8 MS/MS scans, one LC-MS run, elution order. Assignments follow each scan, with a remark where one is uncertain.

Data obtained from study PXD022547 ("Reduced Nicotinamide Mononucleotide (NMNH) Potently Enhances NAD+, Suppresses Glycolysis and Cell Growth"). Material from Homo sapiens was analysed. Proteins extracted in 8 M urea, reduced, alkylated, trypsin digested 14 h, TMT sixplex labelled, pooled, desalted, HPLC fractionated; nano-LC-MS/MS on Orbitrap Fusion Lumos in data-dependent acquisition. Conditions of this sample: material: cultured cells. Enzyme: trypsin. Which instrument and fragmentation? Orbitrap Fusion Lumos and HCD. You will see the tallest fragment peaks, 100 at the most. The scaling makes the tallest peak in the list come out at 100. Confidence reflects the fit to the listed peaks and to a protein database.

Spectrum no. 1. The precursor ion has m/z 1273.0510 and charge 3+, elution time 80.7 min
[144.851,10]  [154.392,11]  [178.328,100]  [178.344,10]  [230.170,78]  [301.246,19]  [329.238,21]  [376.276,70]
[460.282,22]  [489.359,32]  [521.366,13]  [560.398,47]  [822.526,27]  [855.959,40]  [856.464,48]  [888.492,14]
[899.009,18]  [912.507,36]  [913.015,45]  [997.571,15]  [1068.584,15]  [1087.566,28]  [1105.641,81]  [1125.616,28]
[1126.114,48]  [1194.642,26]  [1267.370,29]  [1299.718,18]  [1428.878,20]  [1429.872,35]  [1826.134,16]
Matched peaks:
ion	m/z
intact tag	230.170
a1	301.246
b1	329.238
y1	376.276
b2	460.282
y2	489.359
y3	560.398
y5	822.526
b11(2+)	855.959
b11(2+) isotope	856.464
b12(2+)	912.507
b12(2+) isotope	913.015
b8	1087.566
y8	1105.641
b16(2+)	1125.616
b16(2+) isotope	1126.114
y11	1428.878
y11 isotope	1429.872
What it could be:
1. [+229.1629]-VMIGENVDEK[+229.1629]HLPTLDHPIIPADYVAIK[+229.1629] picked at isotope +2 (90%)
Backbone bonds with an ion: 12 of 27

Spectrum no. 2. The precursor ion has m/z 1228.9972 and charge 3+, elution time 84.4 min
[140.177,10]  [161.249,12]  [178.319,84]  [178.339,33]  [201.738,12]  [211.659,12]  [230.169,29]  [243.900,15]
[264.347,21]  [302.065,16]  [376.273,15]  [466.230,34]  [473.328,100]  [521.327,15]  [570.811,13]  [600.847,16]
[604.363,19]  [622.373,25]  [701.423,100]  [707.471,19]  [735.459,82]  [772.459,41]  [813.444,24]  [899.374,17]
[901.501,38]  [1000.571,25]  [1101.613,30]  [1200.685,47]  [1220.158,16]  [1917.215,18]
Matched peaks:
ion	m/z
intact tag	230.169
y1	376.273
int. PPGVD	466.230
y2	473.328
b2	521.327
b9(2+)	600.847
y3	604.363
b3	622.373
y4	701.423
b4	735.459
y5	772.459
b13(2+)	813.444
y6	901.501
y7	1000.571
y8	1101.613
b9	1200.685
What it could be:
1. K[+229.1629]YTLPPGVDPTQVSSSLSPEGTLTVEAPMPK[+229.1629] (65%)
2. [+229.1629]-KYTLPPGVDPTQVSSSLSPEGTLTVEAPMPK[+229.1629] (25%)

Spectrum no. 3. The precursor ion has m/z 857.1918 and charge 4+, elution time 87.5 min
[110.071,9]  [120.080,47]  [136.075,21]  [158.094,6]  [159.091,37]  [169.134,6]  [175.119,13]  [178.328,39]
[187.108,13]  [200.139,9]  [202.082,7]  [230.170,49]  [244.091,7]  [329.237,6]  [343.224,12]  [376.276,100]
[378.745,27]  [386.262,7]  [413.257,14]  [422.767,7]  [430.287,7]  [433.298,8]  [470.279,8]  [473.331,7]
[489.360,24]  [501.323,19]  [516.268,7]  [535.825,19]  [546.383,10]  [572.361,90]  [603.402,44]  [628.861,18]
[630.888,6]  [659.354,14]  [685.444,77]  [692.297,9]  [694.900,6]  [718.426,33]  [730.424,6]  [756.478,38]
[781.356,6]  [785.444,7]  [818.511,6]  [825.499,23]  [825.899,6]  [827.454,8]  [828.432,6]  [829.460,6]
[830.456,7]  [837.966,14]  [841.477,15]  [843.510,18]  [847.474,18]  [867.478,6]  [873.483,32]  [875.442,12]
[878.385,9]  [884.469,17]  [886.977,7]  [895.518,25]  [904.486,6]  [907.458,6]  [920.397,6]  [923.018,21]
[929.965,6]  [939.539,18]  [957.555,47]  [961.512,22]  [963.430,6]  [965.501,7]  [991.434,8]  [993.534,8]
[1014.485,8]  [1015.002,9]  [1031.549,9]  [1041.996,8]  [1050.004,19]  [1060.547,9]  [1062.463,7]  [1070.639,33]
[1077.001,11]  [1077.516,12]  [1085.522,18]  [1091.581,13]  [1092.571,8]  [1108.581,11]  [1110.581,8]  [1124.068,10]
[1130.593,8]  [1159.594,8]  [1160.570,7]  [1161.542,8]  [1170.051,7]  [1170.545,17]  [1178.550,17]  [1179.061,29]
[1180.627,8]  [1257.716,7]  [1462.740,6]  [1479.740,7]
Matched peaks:
ion	m/z
immonium F	120.080
immonium Y	136.075
immonium W	159.091
int. SN	202.082
intact tag	230.170
int. NE	244.091
b1	329.237
y1	376.276
b2	430.287
a3	473.331
y2	489.360
b3	501.323
b4	572.361
y3	603.402
b5	685.444
y4	718.426
b6	756.478
b7-18	825.499
y5-18	829.460
b7	843.510
y5	847.474
y13(2+)	875.442
b8-18	939.539
b8	957.555
y6	961.512
b16-18(2+)	965.501
y15(2+)	1014.485
y16(2+)	1050.004
b9	1070.639
y17-17(2+)	1077.001
y17(2+)	1085.522
y7	1108.581
b19(2+)	1124.068
b20(2+)	1159.594
y18-17(2+)	1170.051
y18-17(2+) isotope	1170.545
y18(2+)	1178.550
y18(2+) isotope	1179.061
What it could be:
1. [+229.1629]-VTAAIASNIWAAYDRN[+0.9840]GNQAFNEDNLK[+229.1629] (80%)
2. [+229.1629]-VTAAIASNIWAAYDRNGN[+0.9840]QAFNEDNLK[+229.1629] (15%)

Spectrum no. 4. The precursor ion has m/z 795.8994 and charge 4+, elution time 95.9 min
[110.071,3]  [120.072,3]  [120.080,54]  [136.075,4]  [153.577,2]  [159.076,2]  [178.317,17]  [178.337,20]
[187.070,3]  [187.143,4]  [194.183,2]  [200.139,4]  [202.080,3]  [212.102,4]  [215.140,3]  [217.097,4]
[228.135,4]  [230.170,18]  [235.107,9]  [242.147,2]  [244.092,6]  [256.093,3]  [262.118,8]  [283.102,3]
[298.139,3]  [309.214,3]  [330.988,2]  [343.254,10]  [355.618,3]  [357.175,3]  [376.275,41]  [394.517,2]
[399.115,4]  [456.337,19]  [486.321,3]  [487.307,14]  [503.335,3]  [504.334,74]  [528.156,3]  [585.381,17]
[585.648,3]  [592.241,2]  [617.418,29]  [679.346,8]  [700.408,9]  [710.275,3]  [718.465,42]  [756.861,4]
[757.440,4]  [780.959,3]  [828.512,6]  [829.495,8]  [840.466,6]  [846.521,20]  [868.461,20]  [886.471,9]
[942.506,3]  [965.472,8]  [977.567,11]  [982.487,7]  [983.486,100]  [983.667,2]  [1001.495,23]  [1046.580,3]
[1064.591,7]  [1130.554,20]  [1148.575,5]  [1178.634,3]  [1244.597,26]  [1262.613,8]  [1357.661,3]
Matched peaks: no assignments
What it could be: no confident match

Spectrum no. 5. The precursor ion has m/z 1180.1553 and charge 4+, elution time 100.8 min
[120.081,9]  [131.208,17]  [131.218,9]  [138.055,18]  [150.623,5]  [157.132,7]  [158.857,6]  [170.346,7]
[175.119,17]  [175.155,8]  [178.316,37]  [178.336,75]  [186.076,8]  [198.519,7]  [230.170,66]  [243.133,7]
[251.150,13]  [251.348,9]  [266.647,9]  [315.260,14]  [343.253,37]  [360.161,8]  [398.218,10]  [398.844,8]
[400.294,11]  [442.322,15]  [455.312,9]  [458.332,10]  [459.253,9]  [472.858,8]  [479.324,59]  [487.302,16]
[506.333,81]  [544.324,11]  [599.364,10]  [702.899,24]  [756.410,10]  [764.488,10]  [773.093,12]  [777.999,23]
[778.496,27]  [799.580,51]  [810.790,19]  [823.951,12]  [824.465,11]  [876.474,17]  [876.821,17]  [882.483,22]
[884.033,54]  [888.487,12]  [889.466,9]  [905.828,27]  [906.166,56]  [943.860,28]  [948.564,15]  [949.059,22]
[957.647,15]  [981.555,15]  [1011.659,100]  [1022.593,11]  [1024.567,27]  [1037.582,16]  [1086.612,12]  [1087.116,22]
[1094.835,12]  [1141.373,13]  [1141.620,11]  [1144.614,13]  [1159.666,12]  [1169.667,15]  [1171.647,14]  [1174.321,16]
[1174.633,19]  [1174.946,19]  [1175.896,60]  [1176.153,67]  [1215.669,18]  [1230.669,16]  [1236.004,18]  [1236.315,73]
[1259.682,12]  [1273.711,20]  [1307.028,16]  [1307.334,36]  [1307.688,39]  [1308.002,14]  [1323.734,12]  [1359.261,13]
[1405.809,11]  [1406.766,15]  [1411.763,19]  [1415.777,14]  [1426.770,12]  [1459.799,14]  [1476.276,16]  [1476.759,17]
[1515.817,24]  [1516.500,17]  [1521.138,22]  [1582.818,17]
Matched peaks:
ion	m/z
immonium F	120.081
y1	175.119
intact tag	230.170
a1	315.260
b1	343.253
b3(2+)	400.294
b2	442.322
y6(2+)	479.324
y4	487.302
b5(2+)	506.333
b7(2+)	599.364
y10(2+)	702.899
int. PN[+0.9840]GEK[+229.1629]	756.410
b8(2+)	777.999
b8(2+) isotope	778.496
b3	799.580
y12(2+)	823.951
b10(2+)	884.033
y13(2+)	888.487
b19(3+)	905.828
b19(3+) isotope	906.166
b11(2+)	948.564
b11(2+) isotope	949.059
y6	957.647
b5	1011.659
b13(2+)	1086.612
b13(2+) isotope	1087.116
y18(2+)	1144.614
b27(3+)	1215.669
y29(3+)	1236.004
b20-18(2+)	1405.809
y11-18	1515.817
What it could be:
1. [+229.1629]-IVK[+229.1629]PN[+0.9840]GEK[+229.1629]PDEFESGISQALLELEMNSDLK[+229.1629]AQLR picked at isotope +1 (90%)
Backbone bonds with an ion: 18 of 33

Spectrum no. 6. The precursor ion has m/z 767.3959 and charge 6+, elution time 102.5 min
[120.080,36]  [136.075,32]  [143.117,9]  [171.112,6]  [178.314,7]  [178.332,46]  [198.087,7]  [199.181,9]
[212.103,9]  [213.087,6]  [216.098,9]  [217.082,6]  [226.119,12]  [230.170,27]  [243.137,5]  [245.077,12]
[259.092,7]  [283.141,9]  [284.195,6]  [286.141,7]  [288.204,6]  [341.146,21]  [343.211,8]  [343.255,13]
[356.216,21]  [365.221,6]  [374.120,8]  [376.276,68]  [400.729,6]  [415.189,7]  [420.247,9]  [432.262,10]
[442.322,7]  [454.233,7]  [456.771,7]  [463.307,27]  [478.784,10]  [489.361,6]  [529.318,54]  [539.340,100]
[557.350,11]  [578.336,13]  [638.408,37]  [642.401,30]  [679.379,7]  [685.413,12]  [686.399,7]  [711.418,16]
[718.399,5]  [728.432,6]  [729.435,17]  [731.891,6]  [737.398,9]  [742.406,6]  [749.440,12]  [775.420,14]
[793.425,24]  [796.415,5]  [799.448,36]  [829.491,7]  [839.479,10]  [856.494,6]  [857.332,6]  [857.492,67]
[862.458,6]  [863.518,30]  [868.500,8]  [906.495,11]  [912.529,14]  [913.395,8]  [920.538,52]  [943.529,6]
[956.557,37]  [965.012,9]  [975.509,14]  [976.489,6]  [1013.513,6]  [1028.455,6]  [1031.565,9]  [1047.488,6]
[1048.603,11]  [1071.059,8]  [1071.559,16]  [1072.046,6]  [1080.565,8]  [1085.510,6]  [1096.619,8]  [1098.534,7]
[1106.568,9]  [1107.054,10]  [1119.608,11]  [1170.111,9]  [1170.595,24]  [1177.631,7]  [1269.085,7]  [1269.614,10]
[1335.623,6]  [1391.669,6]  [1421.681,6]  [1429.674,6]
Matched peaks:
ion	m/z
immonium Y	136.075
int. LG-28	143.117
int. LG	171.112
int. SQ-18	198.087
int. SQ	216.098
int. DE-28	217.082
int. PQ	226.119
intact tag	230.170
int. DE	245.077
int. EE	259.092
int. QGP	283.141
int. LIG	284.195
int. GID	286.141
b1	343.255
int. DEE	374.120
y1	376.276
y5(2+)	432.262
b3	529.318
y2	539.340
y3	638.408
b4	642.401
b5-18	711.418
b5	729.435
y4-17	749.440
y12(2+)	796.415
b6-18	839.479
b6	857.492
y5	863.518
y6	920.538
b7	956.557
b15(2+)	975.509
y16(2+)	1031.565
y7	1048.603
b17-18(2+)	1071.559
b17-17(2+)	1072.046
b17(2+)	1080.565
y8	1177.631
What it could be:
1. [+229.1629]-IADISQVYTQNAEMRPLGC[+57.0215]C[+57.0215]MILIGIDEEQGPQVYK[+229.1629] picked at isotope +1 (98%)
Backbone bonds with an ion: 17 of 35

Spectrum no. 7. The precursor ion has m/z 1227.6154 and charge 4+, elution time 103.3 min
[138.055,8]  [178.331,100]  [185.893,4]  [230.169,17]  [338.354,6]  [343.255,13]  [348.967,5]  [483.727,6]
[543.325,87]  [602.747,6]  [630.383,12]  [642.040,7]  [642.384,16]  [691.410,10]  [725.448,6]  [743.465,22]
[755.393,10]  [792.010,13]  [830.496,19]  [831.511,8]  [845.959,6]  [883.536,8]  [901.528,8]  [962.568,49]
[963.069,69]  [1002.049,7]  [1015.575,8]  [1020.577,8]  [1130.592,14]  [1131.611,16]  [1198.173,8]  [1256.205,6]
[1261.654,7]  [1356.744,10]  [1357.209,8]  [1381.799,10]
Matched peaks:
ion	m/z
intact tag	230.169
b1	343.255
y5	543.325
b3	630.383
y13(3+)	642.040
b4-18	725.448
b4	743.465
y7	755.393
y10(2+)	792.010
b5	830.496
b6-18	883.536
b6	901.528
y13(2+)	962.568
y13(2+) isotope	963.069
b7	1015.575
b8	1130.592
b9	1261.654
What it could be:
1. [+229.1629]-LWTLSANDMEDDSM[+15.9949]DLIDSDELLDPEDLK[+229.1629]K[+229.1629]PDPASLR picked at isotope +1 (55%)
2. [+229.1629]-LWTLSANDM[+15.9949]EDDSMDLIDSDELLDPEDLK[+229.1629]K[+229.1629]PDPASLR picked at isotope +1 (30%)

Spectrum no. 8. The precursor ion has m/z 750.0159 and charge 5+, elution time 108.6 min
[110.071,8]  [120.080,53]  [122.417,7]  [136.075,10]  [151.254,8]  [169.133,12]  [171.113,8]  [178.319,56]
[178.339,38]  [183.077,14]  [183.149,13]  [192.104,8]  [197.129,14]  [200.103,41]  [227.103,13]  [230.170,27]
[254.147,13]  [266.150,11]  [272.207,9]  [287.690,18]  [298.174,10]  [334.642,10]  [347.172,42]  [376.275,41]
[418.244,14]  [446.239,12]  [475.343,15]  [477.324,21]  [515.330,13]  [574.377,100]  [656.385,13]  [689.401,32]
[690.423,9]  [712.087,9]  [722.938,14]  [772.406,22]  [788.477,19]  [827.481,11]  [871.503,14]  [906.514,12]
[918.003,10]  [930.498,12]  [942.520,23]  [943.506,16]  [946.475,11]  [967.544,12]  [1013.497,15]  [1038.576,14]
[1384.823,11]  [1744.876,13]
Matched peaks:
ion	m/z
immonium F	120.080
int. VP-28	169.133
int. AV	171.113
b2-17	183.077
int. VP	197.129
b2	200.103
intact tag	230.170
y3(2+)	287.690
b3	347.172
y1	376.275
a4	418.244
b4	446.239
y2	477.324
y3	574.377
b6	656.385
y4	689.401
y9(2+)	722.938
y5	788.477
y13(2+)	967.544
y15(2+)	1038.576
What it could be:
1. AQFVPLPVSVSVEFAVAATDC[+57.0215]IAK[+229.1629]EVVDPTK[+229.1629] (90%)
Backbone bonds with an ion: 12 of 30